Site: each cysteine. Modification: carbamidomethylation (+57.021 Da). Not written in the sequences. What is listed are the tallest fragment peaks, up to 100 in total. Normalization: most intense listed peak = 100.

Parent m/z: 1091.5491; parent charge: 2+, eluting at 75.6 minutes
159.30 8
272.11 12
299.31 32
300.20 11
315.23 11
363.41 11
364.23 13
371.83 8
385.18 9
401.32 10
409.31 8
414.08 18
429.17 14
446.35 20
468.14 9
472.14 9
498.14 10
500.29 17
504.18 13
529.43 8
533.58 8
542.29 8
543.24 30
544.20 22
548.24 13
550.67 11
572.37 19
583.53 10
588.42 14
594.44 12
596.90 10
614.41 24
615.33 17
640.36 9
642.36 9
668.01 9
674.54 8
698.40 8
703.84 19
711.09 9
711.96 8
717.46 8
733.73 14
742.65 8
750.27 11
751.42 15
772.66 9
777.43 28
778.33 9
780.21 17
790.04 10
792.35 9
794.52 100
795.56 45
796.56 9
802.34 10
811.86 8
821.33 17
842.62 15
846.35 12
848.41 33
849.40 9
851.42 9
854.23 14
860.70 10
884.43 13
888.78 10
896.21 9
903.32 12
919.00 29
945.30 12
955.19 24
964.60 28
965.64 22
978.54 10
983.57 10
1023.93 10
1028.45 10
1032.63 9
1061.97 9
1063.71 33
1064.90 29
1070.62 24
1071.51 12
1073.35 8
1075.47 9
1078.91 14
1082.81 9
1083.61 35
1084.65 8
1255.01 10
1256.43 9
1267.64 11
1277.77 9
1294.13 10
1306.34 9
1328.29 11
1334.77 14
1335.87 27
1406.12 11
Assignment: (+43.01)-AIADEAYAGDVVGIPNHGTLR 0.90
Monoisotopic mass: 2181.0814 Da | Precursor error: +1.0 ppm | Bond coverage: 11 of 20 | Protein: Peptide chain release factor 3 (prfC, A0A1S1P0P6) | Measured neutral mass: 2181.084 Da
Identified fragments:
446.35  y4
583.53  y5
794.52  y7
964.60  y9
1063.71  y10
1277.77  y12
1334.77  y13
668.01  y13²⁺
299.31  b3
543.24  b5
614.41  b6
777.43  b7
848.41  b8
1082.81  p-H2O²⁺
778.33  b7 isotope
795.56  y7 isotope
849.40  b8 isotope

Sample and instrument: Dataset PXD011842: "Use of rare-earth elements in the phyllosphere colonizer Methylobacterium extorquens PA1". Taxon: Methylorubrum extorquens PA1. Sample details: strain: PA1; material: bacterial cells. Proteins were digested with trypsin. Instrument = Orbitrap Fusion; fragmentation = HCD. Fragments were measured at unit resolution, so match them within 0.5 m/z.